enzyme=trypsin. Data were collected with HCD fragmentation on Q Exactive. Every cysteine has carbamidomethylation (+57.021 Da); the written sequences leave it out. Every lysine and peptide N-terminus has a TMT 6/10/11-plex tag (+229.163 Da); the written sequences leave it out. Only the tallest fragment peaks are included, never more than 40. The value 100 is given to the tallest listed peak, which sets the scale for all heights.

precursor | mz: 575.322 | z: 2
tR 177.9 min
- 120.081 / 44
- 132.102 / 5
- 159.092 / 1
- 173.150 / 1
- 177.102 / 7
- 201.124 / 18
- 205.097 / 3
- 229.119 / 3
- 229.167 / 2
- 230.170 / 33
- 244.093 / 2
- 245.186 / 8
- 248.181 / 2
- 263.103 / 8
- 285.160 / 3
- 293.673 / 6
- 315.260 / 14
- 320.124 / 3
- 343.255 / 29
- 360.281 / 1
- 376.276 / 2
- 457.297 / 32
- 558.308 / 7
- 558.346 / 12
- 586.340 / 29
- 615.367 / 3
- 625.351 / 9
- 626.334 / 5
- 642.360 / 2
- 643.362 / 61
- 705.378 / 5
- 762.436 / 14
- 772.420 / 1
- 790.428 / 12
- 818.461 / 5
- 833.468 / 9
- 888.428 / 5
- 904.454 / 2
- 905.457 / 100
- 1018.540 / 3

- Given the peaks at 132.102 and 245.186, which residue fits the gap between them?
  Difference 113.084, in line with leucine or isoleucine (L/I) (residue mass 113.084).

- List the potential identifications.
  INEGFDLL - 99%

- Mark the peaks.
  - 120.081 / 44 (Imm-F)
- 132.102 / 5 (y1)
- 159.092 / 1 (?)
- 173.150 / 1 (?)
- 177.102 / 7 (int(GF-CO))
- 201.124 / 18 (int(DL-CO))
- 205.097 / 3 (int(GF))
- 229.119 / 3 (int(DL))
- 229.167 / 2 (?)
- 230.170 / 33 (whole tag)
- 244.093 / 2 (int(NE))
- 245.186 / 8 (y2)
- 248.181 / 2 (?)
- 263.103 / 8 (int(FD))
- 285.160 / 3 (?)
- 293.673 / 6 (?)
- 315.260 / 14 (a1)
- 320.124 / 3 (int(GFD))
- 343.255 / 29 (b1)
- 360.281 / 1 (?)
- 376.276 / 2 (?)
- 457.297 / 32 (b2)
- 558.308 / 7 (?)
- 558.346 / 12 (a3)
- 586.340 / 29 (b3)
- 615.367 / 3 (a4)
- 625.351 / 9 (b4-H2O)
- 626.334 / 5 (b4-NH3)
- 642.360 / 2 (?)
- 643.362 / 61 (b4)
- 705.378 / 5 (?)
- 762.436 / 14 (a5)
- 772.420 / 1 (b5-H2O)
- 790.428 / 12 (b5)
- 818.461 / 5 (?)
- 833.468 / 9 (?)
- 888.428 / 5 (b6-NH3)
- 904.454 / 2 (?)
- 905.457 / 100 (b6)
- 1018.540 / 3 (b7)

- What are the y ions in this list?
  y1 and y2.